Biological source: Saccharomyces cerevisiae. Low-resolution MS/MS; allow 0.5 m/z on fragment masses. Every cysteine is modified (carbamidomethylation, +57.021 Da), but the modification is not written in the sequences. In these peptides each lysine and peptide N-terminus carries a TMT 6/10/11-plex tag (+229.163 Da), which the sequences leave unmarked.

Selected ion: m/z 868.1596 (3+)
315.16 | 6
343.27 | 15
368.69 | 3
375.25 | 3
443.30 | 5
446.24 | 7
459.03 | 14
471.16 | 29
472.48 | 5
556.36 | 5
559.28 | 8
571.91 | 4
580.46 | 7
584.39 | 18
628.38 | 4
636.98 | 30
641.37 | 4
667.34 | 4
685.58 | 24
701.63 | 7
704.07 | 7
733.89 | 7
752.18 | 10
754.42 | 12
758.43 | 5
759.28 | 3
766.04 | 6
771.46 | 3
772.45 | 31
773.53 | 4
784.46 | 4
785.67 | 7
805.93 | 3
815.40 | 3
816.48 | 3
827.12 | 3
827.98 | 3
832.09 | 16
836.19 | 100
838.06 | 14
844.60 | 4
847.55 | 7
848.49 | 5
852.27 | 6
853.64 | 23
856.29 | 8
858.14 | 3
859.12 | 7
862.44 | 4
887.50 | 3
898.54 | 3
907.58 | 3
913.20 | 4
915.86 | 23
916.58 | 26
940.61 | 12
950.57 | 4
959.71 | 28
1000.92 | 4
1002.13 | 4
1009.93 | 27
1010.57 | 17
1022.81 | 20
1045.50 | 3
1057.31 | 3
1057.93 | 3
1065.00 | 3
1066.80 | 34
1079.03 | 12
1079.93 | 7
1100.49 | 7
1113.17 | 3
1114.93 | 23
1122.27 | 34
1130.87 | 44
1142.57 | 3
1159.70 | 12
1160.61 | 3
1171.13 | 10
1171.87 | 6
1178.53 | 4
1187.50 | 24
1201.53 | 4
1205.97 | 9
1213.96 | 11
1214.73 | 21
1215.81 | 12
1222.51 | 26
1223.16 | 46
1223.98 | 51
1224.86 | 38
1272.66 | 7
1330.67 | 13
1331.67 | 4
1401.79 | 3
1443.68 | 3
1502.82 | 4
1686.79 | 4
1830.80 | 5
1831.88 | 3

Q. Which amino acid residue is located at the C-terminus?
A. That is arginine (R).

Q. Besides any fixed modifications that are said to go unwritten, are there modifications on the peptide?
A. Nope.

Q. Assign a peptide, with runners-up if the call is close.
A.
* LQLTSPACTEINEKIALSR: confident, 99%

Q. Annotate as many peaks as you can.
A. y18++ = 1130.87; y17++ = 1066.80; b5 = 772.45; y9++ = 636.98; y15++ = 959.71; y16++ = 1009.93; y6 = 916.58; b4 = 685.58; b16++ = 1114.93; y14++ = 915.86; b18++ = 1214.73; b14++ = 1022.81; b3 = 584.39; y12++ = 832.09; b1 = 343.27; y6++ = 459.03; b10 = 1330.67; b5-H2O = 754.42; y8 = 1159.70; b15++ = 1079.03; b7 = 940.61; b17++ = 1171.13; y11++ = 752.18; b18-H2O++ or b18-NH3++ = 1205.97; y5 = 559.28; y4 = 446.24; y10++ = 701.63; y8++ = 580.46; b8 = 1100.49; a1 = 315.16; a3 = 556.36; a2 = 443.30; b10 isotope = 1331.67; b13 = 1686.79; y11 = 1502.82; b5 isotope = 773.53; b9 = 1201.53; y8 isotope = 1160.61; y10 = 1401.79; y3 = 375.25; b11 = 1443.68; y6-H2O = 898.54

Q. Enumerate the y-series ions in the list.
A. y3, y4, y5, y6, y8, y9, y10, y11, y12, y14, y15, y16, y17 and y18.